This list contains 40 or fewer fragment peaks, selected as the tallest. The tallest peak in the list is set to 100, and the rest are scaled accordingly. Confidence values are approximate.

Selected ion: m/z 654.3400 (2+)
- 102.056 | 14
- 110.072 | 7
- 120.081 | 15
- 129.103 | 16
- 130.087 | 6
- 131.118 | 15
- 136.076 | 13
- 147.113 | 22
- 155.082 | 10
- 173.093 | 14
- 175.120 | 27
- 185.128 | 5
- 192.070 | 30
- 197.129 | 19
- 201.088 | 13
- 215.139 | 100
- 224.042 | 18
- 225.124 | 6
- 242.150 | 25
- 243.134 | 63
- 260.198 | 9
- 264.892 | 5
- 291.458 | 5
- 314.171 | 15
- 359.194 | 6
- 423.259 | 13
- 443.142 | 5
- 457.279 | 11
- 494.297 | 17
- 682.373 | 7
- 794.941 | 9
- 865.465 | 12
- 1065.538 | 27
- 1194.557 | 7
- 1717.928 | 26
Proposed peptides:
1. LEAEEEIAYIK, 0.50
2. IEAEEEIAYIK, 0.50
These differ only by I and L, which have the same mass.
Peaks accounted for (top candidate):
147.113: y1
260.198: y2
423.259: y3
494.297: y4
865.465: y7
1065.538: y9
243.134: b2
314.171: b3
129.103: y1-H2O
130.087: y1-NH3
225.124: b2-H2O
215.139: a2
173.093: internal EA-CO
185.128: internal IA
201.088: internal EA
102.056: imm E
136.076: imm Y

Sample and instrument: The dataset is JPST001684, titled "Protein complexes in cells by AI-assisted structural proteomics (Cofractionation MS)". This sample is of Bacillus subtilis subsp. subtilis str. 168 origin. Recorded for this sample: strain: 168. The protease here was trypsin. Source instrument: Q Exactive.